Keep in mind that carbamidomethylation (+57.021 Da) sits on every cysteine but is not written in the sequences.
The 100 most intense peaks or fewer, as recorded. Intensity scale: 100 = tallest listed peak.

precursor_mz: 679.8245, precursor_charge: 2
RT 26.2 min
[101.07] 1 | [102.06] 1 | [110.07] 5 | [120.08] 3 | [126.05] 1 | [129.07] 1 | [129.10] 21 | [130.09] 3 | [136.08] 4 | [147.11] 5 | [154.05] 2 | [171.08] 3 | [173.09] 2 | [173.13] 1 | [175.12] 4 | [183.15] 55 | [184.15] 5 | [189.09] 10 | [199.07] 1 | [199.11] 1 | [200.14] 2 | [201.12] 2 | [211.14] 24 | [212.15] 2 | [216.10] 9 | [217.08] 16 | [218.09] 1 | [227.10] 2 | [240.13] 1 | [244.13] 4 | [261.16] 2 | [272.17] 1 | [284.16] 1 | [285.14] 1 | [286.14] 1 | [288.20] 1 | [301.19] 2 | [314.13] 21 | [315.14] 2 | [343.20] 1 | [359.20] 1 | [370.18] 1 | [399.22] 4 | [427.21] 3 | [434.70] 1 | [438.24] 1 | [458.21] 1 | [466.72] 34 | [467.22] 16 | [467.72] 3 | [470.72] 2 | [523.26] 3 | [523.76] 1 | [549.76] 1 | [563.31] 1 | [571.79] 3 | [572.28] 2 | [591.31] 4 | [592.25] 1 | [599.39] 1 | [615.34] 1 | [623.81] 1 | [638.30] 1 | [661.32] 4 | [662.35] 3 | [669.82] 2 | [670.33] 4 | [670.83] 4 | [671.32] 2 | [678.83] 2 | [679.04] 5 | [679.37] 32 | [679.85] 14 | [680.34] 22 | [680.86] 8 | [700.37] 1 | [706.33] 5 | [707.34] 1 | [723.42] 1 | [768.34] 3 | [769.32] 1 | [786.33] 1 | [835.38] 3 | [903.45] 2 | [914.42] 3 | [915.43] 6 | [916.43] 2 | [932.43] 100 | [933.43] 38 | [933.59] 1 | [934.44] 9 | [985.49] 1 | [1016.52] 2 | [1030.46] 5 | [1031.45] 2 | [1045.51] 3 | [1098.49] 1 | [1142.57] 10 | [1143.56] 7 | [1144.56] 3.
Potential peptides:
#1 SEPIPEDNSGSVK [99%]
Modifications: none | Calculated mass: 1357.6361 Da | Precursor error: -1.2 ppm | Bonds covered: 7 of 12 | From protein: Protein disulfide-isomerase (A0A7M7G183) | Species: Nasonia vitripennis | Neutral mass: 1357.634 Da | Residues the ladder does not order: S1-E2, N8-V12
Assigned peaks:
  102.06 imm E
  129.10 y1-18
  130.09 y1-17
  147.11 y1
  183.15 int(PI-28)
  184.15 int(PI-28) iso1
  189.09 a2
  199.07 b2-18
  199.11 int(EP-28)
  211.14 int(PI)
  212.15 int(PI) iso1
  217.08 b2
  218.09 b2 iso1
  227.10 int(EP)
  244.13 int(GSV)
  286.14 a3
  314.13 b3
  315.14 b3 iso1
  399.22 a4
  427.21 b4
  466.72 y9(2+)
  467.22 y9(2+) iso1
  467.72 y9(2+) iso2
  523.26 y10(2+)
  523.76 y10(2+) iso1
  571.79 y11(2+)
  591.31 y6
  706.33 y7
  768.34 b7
  835.38 y8
  914.42 y9-18
  932.43 y9
  933.43 y9 iso1
  934.44 y9 iso2
  1045.51 y10
  1142.57 y11
  1143.56 y11 iso1
  1144.56 y11 iso2

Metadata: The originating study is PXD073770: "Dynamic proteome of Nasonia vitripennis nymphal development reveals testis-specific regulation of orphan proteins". Sample: Nasonia vitripennis. Proteins were cut into peptides with trypsin. Spectra from Q Exactive HF.